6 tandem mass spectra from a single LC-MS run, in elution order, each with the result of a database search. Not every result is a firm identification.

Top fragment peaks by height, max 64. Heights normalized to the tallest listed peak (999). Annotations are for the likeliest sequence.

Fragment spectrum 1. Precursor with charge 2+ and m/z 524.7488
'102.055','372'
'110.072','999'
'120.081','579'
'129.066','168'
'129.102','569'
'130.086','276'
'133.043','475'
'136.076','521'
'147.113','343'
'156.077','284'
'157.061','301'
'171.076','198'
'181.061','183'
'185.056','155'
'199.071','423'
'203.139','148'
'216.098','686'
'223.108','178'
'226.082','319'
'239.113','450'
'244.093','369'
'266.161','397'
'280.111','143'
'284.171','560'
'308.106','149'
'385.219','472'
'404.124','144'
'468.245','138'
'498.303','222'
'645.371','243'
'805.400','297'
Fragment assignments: {"y(1)": 147.113, "y(2)": 284.171, "y(3)": 385.219, "y(4)": 498.303, "y(5)": 645.371, "y(6)": 805.400, "b(2)": 244.093, "b(3)": 404.124, "y(1)-18": 129.102, "y(1)-17": 130.086, "y(2)-18": 266.161, "b(2)-18": 226.082, "a(2)": 216.098, "internal TH": 239.113, "internal C[+57.0215]F-28": 280.111, "internal C[+57.0215]F": 308.106, "E immonium": 102.055, "H immonium": 110.072, "F immonium": 120.081, "C(cam) immonium": 133.043}
Proposed sequence: NEC[+57.0215]FLTHK
Certainty: 0.99
Precursor error: +2.2 ppm
Measured neutral mass: 1047.483 Da

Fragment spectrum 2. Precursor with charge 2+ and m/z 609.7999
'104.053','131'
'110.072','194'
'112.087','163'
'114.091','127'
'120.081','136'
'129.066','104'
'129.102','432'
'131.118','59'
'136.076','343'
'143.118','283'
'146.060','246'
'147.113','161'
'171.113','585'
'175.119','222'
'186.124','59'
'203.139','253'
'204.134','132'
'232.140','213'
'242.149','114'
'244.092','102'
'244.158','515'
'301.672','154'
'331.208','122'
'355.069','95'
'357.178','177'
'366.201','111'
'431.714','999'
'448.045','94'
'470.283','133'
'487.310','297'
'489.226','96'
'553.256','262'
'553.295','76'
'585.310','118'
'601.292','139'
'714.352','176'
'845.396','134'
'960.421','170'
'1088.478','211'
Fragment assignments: {"y(1)": 175.119, "y(2)": 232.140, "y(4)": 487.310, "y(5)^2": 301.672, "y(7)^2": 431.714, "y(8)^2": 489.226, "y(10)^2": 553.256, "b(2)": 171.113, "b(3)": 242.149, "b(4)": 357.178, "y(4)-17": 470.283, "y(5)-17": 585.310, "y(6)-17": 714.352, "y(7)-17": 845.396, "y(8)-17": 960.421, "y(10)-17": 1088.478, "a(2)": 143.118, "internal GA": 129.066, "internal GAD": 244.092, "M immonium": 104.053, "R-17 immonium": 112.087}
Proposed sequence: LGADMEDVRGR
Certainty: 0.99
Precursor error: +2.4 ppm
Measured neutral mass: 1217.585 Da

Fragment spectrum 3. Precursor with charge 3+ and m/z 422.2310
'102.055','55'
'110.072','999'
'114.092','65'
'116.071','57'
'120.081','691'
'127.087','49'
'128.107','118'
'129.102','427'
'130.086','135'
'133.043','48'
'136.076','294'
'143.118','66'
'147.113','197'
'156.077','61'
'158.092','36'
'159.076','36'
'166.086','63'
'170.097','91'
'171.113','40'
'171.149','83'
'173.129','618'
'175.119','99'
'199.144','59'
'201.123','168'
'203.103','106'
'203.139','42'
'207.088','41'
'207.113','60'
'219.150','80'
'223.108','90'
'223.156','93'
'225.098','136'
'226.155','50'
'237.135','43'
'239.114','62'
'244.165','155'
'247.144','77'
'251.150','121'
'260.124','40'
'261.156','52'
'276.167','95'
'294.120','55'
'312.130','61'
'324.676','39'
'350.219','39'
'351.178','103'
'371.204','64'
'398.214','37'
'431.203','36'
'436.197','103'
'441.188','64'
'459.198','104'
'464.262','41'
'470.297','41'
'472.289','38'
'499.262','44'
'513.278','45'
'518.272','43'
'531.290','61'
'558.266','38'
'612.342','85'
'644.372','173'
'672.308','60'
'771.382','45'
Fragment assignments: {"y(1)": 147.113, "y(2)": 244.165, "b(2)": 225.098, "b(3)": 312.130, "b(4)": 459.198, "b(5)": 558.266, "b(6)": 672.308, "b(7)": 771.382, "y(1)-18": 129.102, "y(1)-17": 130.086, "y(2)-18": 226.155, "b(2)-18": 207.088, "b(3)-18": 294.120, "b(4)-18": 441.188, "a(4)": 431.203, "internal VHL": 350.219, "internal NVH": 351.178, "internal NVHL": 464.262, "H immonium": 110.072, "F immonium": 120.081}
Proposed sequence: HSSFVNVHLPK
Certainty: 0.99
Precursor error: -1.0 ppm
Measured neutral mass: 1263.671 Da

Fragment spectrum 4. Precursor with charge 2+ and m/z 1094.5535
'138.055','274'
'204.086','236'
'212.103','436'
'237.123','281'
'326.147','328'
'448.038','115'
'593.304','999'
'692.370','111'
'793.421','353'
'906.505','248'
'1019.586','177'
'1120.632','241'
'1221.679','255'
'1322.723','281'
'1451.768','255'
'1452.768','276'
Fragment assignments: {"y(5)": 593.304, "y(6)": 692.370, "y(7)": 793.421, "y(8)": 906.505, "y(9)": 1019.586, "y(10)": 1120.632, "y(11)": 1221.679, "y(12)": 1322.723, "y(13)": 1451.768, "a(2)": 237.123, "internal PN": 212.103, "internal PNN": 326.147, "y(13) iso1": 1452.768}
Proposed sequence: TYPNNFETTTLITVPTGYR
Certainty: 0.99
Precursor error: +3.5 ppm
Measured neutral mass: 2187.092 Da

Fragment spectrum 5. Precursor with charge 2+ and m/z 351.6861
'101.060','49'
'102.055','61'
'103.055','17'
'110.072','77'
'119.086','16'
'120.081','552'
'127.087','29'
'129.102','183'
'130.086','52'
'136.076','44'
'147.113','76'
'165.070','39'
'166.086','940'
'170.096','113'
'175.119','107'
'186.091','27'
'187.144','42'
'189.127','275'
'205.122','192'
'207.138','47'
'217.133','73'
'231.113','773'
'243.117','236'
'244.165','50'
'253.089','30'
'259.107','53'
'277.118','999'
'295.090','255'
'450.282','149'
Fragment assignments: no ion series assigned
Proposed sequence: none found
Measured neutral mass: 701.358 Da

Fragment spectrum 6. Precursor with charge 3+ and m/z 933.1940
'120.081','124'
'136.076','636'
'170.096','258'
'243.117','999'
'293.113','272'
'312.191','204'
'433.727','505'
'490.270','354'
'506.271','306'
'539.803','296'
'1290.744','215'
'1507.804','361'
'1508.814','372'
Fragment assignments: {"y(4)": 506.271, "y(13)": 1507.804, "b(8)^2": 433.727, "b(9)^2": 490.270, "b(10)^2": 539.803, "b(12)": 1290.744, "internal PLT": 312.191, "F immonium": 120.081, "y(13) iso1": 1508.814}
Proposed sequence: QVREPGQALVVLPLTITTDFIPSFR
Certainty: 0.60
Measured neutral mass: 2796.560 Da

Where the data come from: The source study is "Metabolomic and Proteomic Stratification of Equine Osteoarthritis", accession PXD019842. Biological source: Equus caballus. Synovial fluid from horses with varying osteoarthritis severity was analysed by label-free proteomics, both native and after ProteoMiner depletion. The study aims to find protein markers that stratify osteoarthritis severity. Digestion: trypsin. The data come from Q Exactive.